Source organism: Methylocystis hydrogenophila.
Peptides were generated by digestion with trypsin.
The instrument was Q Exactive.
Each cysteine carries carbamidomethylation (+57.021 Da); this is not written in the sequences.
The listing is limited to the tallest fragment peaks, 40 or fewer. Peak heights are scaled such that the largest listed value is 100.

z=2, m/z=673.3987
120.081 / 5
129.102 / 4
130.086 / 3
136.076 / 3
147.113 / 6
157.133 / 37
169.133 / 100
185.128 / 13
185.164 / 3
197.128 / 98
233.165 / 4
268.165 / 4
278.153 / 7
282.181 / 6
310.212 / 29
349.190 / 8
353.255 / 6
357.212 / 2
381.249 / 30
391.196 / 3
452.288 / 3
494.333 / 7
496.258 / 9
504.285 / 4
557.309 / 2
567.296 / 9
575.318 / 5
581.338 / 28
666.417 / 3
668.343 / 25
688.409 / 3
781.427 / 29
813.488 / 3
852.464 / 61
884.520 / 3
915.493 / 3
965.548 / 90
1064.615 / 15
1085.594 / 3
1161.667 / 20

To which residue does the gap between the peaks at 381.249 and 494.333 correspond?
The gap amounts to 113.084; the matching residue is leucine or isoleucine (L/I) at residue mass 113.084.

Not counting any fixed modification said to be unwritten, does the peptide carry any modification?
Negative.

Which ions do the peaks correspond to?
147.113 y1; 278.153 y2; 349.190 y3; 496.258 y4; 567.296 y5; 668.343 y6; 781.427 y7; 852.464 y8; 965.548 y9; 1064.615 y10; 1161.667 y11; 581.338 y11²⁺; 185.128 b2; 282.181 b3; 381.249 b4; 494.333 b5; 129.102 y1-H2O; 130.086 y1-NH3; 157.133 a2; 353.255 a4; 169.133 int(PV-CO); 197.128 int(PV); 310.212 int(IPV); 357.212 int(AITA); 391.196 int(TAFA); 120.081 imm F

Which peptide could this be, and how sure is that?
AIPVIAITAFAMK (very high, 99%)

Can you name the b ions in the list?
b2, b3, b4 and b5.

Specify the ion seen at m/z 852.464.
m/z 852.464: y8, the last 8 residues (AITAFAMK), charge 1+.

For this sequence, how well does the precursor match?
The theoretical value, m/z 673.3992, yields a relative error of -0.8 ppm.

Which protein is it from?
Response regulator (LMG27198_14090, A0A9W6GST1, Methylocystis echinoides), residues 76 to 88 (not unique: other genes encoding it, 2).